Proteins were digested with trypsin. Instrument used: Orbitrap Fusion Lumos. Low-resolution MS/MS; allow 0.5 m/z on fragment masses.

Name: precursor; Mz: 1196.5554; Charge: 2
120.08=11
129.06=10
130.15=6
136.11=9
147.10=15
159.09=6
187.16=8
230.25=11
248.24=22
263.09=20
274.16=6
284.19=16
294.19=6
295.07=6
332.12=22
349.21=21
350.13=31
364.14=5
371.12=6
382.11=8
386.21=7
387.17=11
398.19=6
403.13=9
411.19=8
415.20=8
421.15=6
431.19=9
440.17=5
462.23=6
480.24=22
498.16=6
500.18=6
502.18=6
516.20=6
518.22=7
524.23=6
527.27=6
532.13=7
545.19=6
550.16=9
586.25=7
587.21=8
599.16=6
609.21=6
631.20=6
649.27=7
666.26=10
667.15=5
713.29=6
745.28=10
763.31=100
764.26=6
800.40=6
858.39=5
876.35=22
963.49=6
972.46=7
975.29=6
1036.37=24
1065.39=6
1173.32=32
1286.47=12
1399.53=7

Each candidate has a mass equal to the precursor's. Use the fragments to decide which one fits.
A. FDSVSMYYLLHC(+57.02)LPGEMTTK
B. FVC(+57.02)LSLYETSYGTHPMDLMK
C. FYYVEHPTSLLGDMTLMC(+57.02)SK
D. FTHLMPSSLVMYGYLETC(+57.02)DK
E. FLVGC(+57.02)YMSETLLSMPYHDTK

The answer is A.

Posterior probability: 0.99
Assignments:
m/z 763.31: y7
m/z 1173.32: y10
m/z 350.13: b3
m/z 1036.37: y9
m/z 480.24: y4
m/z 248.24: y2
m/z 876.35: y8
m/z 332.12: b3-H2O or y3-NH3
m/z 349.21: y3
m/z 263.09: b2
m/z 147.10: y1
m/z 1286.47: y11
m/z 666.26: y6
m/z 129.06: y1-H2O
m/z 745.28: y7-H2O
m/z 431.19: b4-H2O
m/z 136.11: Imm-Y
m/z 587.21: y10^2+
m/z 518.22: b5-H2O
m/z 972.46: y16^2+
m/z 1399.53: y12
m/z 609.21: y5
m/z 1065.39: y18^2+
m/z 764.26: y7 isotope
m/z 462.23: y4-H2O
m/z 421.15: a4
m/z 975.29: b8-H2O
m/z 858.39: y8-H2O